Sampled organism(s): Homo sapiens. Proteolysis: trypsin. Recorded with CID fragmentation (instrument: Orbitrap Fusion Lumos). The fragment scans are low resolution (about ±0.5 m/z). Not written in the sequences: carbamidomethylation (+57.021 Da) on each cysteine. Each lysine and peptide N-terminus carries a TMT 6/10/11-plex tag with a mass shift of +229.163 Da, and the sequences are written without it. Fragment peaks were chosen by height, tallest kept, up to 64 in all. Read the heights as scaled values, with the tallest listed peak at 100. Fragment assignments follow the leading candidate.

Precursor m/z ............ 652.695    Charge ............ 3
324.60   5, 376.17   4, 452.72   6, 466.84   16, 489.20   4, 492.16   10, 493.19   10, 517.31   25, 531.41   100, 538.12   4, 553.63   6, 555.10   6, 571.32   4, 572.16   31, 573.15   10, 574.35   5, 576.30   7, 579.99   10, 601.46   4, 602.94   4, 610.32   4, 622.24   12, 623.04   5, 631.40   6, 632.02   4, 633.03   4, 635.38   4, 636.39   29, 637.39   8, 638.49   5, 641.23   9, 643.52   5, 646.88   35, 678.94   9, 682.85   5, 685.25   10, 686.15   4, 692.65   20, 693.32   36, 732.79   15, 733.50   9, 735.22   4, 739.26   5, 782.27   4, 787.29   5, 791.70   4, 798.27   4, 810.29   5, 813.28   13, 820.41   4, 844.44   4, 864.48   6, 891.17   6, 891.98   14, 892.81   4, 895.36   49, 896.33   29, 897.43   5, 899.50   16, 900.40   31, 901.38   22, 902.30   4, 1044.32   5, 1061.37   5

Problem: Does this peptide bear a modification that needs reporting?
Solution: The answer is no.

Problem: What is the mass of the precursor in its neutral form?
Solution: 1955.063 Da, i.e. (m/z − 1.00728) × 3.

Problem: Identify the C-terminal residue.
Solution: Arginine, R.

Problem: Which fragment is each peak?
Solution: 572.16 = y_4 | 685.25 = y_5 | 798.27 = y_6 | 895.36 = y_7 | 492.16 = b_2 | 466.84 = b_7++ | 1061.37 = b_8 | 531.41 = b_8++ | 579.99 = b_9++ | 636.39 = b_10++ | 693.32 = b_11++ | 891.98 = b_14++ | 787.29 = b_5-NH3 | 844.44 = b_6-NH3 | 646.88 = parent-H2O+++ | 573.15 = y_4 isotope | 686.15 = y_5 isotope | 896.33 = y_7 isotope

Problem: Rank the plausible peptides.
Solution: FDRGVGAEPLLPWNR
Confidence in the match: 0.99
Also possible: none